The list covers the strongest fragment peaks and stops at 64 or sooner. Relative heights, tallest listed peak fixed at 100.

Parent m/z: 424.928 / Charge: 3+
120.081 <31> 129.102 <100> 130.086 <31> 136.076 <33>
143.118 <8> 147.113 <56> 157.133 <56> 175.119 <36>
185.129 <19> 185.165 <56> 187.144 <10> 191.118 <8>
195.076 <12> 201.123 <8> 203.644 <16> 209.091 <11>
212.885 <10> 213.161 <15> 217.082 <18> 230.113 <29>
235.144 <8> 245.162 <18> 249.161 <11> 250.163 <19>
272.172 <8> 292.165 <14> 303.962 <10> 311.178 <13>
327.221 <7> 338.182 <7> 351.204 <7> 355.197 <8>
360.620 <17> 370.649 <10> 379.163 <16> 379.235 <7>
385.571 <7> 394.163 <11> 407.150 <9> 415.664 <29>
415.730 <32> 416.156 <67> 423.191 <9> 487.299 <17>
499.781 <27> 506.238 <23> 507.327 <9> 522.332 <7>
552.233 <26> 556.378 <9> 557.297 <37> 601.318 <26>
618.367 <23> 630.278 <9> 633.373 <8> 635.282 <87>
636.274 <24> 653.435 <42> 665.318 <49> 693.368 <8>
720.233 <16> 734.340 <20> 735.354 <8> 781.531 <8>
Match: TQVYKPPALKK (very high, 99%)
Mods: none; Formula: C60H101N15O15; Calculated mass: 1271.7602 Da; Bonds covered: 6 of 10; From protein: Zinc finger C2HC domain-containing protein 1A (ZC2HC1A, Q96GY0); Protein positions: 166-176; Residues the ladder does not order: T1-Q2, V3-Y4, P7-L9
Explained peaks: 129.102 y1-H2O+; 147.113 y1+; 653.435 y6+; 136.076 imm(Y); 130.086 y1-NH3+; 230.113 b2+; 499.781 b9++; 556.378 y5+; 781.531 y7+; 327.221 y6++; 522.332 y9++

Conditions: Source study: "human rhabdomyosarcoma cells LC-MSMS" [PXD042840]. Sample organism: Homo sapiens. Recorded for this sample: strain: RD cell line; EV-A71 strain H; material: cells; medium: DMEM with 2% FBS; treatment: EV-A71 infection + Pien Tze Huang; dose: 20 µg/mL Pien Tze Huang; MOI 0.01; time: 24 h. enzyme=trypsin. Spectra were acquired by HCD fragmentation; the instrument was Q Exactive HF.